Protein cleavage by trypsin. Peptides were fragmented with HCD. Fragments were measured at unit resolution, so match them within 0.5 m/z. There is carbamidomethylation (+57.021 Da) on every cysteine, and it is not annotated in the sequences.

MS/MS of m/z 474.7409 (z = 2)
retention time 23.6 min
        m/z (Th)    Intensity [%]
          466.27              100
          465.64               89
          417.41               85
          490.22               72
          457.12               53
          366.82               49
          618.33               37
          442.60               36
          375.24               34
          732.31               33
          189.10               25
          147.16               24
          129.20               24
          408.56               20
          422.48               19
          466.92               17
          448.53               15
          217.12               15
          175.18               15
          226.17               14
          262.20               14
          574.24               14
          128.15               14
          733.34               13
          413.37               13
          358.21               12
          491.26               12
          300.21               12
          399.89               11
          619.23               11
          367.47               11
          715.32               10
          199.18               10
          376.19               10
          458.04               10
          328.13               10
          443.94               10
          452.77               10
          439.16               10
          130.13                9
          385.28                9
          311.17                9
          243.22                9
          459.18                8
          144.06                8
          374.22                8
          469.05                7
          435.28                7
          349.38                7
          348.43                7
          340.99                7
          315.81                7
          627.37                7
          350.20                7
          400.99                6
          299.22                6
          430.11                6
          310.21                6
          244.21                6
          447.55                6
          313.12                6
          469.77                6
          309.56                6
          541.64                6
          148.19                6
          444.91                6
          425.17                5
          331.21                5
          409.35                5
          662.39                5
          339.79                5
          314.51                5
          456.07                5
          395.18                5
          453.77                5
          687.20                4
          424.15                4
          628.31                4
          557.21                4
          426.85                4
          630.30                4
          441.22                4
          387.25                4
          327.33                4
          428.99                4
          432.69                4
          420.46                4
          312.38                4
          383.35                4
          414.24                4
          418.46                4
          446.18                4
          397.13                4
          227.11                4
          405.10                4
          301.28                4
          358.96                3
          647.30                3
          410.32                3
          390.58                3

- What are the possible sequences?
  DTNKDISR [0.99]

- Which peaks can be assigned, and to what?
  175.18 y1, 262.20 y2, 375.24 y3, 490.22 y4, 618.33 y5, 732.31 y6, 366.82 y6²⁺, 417.41 y7²⁺, 217.12 b2, 331.21 b3, 574.24 b5, 358.21 y3-NH3, 715.32 y6-NH3, 313.12 b3-H2O, 441.22 b4-H2O, 557.21 b5-NH3, 189.10 a2, 465.64 p-H2O²⁺, 376.19 y3 M+1, 491.26 y4 M+1, 619.23 y5 M+1, 733.34 y6 M+1

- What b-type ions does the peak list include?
  b2, b3 and b5.

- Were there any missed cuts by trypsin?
  Total missed: 1 (after K4).

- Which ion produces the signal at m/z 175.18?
  m/z 175.18 corresponds to y1, i.e. the last residue (R), charge 1+.

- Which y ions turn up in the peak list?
  y1, y2, y3, y4, y5, y6 and y7.